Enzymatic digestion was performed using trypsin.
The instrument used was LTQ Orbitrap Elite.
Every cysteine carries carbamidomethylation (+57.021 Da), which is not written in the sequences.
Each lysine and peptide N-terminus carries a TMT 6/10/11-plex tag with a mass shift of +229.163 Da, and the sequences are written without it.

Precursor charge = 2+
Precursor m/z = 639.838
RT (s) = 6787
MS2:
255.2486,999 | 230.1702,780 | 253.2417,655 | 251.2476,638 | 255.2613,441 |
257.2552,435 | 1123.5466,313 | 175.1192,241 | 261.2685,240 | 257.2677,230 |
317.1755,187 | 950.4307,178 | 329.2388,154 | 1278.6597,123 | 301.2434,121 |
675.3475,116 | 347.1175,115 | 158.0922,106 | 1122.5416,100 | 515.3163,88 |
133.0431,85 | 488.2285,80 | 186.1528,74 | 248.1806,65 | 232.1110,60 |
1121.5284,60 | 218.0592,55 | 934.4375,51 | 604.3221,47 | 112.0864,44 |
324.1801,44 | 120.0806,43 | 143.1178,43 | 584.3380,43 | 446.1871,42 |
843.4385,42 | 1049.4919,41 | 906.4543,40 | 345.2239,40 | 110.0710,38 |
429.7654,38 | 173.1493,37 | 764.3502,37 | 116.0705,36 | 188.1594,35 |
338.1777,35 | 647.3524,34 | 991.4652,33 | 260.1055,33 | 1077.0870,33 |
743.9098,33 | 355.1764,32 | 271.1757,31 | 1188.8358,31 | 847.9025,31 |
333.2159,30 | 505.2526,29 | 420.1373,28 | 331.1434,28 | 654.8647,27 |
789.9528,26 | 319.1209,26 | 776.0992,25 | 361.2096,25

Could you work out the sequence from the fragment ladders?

From precursor m/z 639.838 and charge 2+, the neutral mass comes to 1277.661 Da.

Beginning at water plus a proton (19.018), read the y ions from the C-terminus:
y1 175.1192: +156.1014 = R
y3 345.2239: +170.1047 = a mass that would fit A + V, or G + L/I
y4 505.2526: +160.0287 = C(+57.02)
y5 604.3221: +99.0695 = V
y6 764.3502: +160.0281 = C(+57.02)
y7 950.4307: +186.0805 = W
MH+ exceeds the last y ion by 328.24, corresponding to V with the terminal +229.16

From the N-terminus, the b series, with one proton (1.007) as its origin:
b1 329.2388: +328.2315 = V with the terminal +229.16
b2 515.3163: +186.0775 = W
b3 675.3475: +160.0312 = C(+57.02)
b5 934.4375: +259.0900 = a mass that would fit C(+57.02) + V, or M + Q
b6 991.4652: +57.0277 = G
Remainder from the last b ion to MH+ minus water: 269.19 = a mass that would fit L/I + R

The complement of y 175.1192 lies 113.09 from b 991.4652: L/I

The spectrum matches VWCVCGLR, whose calculated mass is 1277.658 Da. The masses do not tell L from I, so that choice is not read from the ladders.

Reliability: firm, 99%
Peak labels: 175.1192 -> y1; 345.2239 -> y3; 505.2526 -> y4; 604.3221 -> y5; 764.3502 -> y6; 950.4307 -> y7; 329.2388 -> b1; 515.3163 -> b2; 675.3475 -> b3; 934.4375 -> b5; 991.4652 -> b6; 158.0922 -> y1-NH3; 271.1757 -> y2-NH3; 488.2285 -> y4-NH3; 301.2434 -> a1; 647.3524 -> a3; 906.4543 -> a5; 1278.6597 -> parent; 112.0864 -> immonium R-NH3; 133.0431 -> immonium C(cam); 230.1702 -> whole tag